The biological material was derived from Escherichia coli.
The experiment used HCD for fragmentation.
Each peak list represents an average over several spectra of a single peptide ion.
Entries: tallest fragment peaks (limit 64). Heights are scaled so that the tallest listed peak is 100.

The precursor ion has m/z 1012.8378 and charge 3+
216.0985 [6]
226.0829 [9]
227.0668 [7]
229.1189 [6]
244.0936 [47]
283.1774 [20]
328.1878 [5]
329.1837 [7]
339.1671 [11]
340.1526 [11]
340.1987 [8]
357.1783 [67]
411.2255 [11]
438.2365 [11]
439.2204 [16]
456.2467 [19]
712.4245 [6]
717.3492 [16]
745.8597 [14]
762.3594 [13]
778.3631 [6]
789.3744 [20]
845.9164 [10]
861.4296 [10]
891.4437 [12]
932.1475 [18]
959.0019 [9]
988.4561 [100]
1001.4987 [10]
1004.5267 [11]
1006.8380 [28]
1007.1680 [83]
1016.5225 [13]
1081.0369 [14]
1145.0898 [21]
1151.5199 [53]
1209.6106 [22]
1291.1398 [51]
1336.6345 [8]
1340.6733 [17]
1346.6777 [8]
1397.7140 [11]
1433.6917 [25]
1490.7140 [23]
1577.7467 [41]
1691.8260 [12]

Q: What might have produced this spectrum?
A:
1. QDLVYEKEDLLISGPGKYPEYNFYR (very strong, 99%)

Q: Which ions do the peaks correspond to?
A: 988.4561 [y7], 1007.1680 [p-NH3+++], 357.1783 [b3], 1151.5199 [y8], 1291.1398 [y21++], 244.0936 [b2], 1577.7467 [y13], 1006.8380 [p-H2O+++], 1433.6917 [y11], 1490.7140 [y12], 1209.6106 [y20++], 1145.0898 [y19++], 789.3744 [y13++], 283.1774 [PGK internal], 456.2467 [b4], 1340.6733 [y22++], 717.3492 [y11++], 439.2204 [b4-NH3], 1081.0369 [y18++], 745.8597 [y12++], 1016.5225 [y17++], 762.3594 [y5], 339.1671 [b3-H2O], 340.1526 [b3-NH3], 438.2365 [b4-H2O], 845.9164 [y14++], 959.0019 [y16++], 226.0829 [b2-H2O], 340.1987 [GPGK internal], 1336.6345 [y10], 1346.6777 [b11], 227.0668 [b2-NH3], 329.1837 [a3], 229.1189 [DL internal], 216.0985 [a2], 328.1878 [DLV internal]

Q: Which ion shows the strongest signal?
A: The ion observed at m/z 988.4561 is y7. It represents the last 7 residues (PEYNFYR), charge 1+.

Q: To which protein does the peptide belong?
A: NADH-quinone oxidoreductase subunit I (nuoI, P0AFD6), residues 128 to 152.

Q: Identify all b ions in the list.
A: b2, b3, b4 and b11.